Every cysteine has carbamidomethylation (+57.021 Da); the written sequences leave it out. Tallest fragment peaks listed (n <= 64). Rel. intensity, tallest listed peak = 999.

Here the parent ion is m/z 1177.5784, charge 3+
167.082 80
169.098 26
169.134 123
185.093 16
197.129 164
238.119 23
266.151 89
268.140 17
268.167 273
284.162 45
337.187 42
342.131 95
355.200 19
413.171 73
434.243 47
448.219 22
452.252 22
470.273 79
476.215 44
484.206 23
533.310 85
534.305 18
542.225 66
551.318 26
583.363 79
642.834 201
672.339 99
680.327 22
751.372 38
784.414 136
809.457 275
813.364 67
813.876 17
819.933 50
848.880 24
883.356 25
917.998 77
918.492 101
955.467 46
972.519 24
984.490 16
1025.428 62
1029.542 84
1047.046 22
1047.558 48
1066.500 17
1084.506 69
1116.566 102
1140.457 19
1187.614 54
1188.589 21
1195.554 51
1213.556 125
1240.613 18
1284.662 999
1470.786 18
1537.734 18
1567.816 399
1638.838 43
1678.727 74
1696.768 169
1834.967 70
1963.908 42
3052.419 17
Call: LLGSWDPWEEPEDAAPVAPSVPASGYPELPTPR
Certainty: firm
Modifications: none
Elemental formula: C162H236N38O51
Calculated monoisotopic mass: 3529.7042 Da
Error: +2.6 ppm
Intensity explained: 88%
Bonds covered: 16 of 32
Organism: Homo sapiens
Order not shown by the fragments: L1-D6, P7-W8, P11-A15, P16-V17, S20-V21, P27-E28, P30-R33
Annotated peaks: 167.082 (internal PS-H2O) | 169.098 (internal AP) | 169.134 (internal PV-CO) | 185.093 (internal PS) | 197.129 (internal PV) | 266.151 (internal PSV-H2O) | 268.167 (internal APV) | 284.162 (internal PSV) | 342.131 (internal PED) | 355.200 (internal VAPS) | 413.171 (internal PEDA) | 452.252 (internal PVAPS) | 470.273 (y4) | 476.215 (internal PASGY) | 484.206 (internal PEDAA) | 542.225 (internal PWEE) | 551.318 (internal PVAPSV) | 583.363 (y5) | 642.834 (y12^2) | 672.339 (b6) | 751.372 (b7-H2O) | 784.414 (y15^2) | 809.457 (y7) | 819.933 (y16^2) | 917.998 (y18^2) | 918.492 (y18^2 13C) | 955.467 (b8) | 972.519 (y8) | 1029.542 (y9) | 1066.500 (b9-H2O) | 1084.506 (b9) | 1116.566 (y10) | 1187.614 (y11) | 1195.554 (b10-H2O) | 1213.556 (b10) | 1284.662 (y12) | 1470.786 (y14) | 1567.816 (y15) | 1638.838 (y16) | 1678.727 (b15-H2O) | 1696.768 (b15) | 1834.967 (y18) | 1963.908 (b18)

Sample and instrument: The sample originates from Homo sapiens. How were the ions fragmented? By HCD.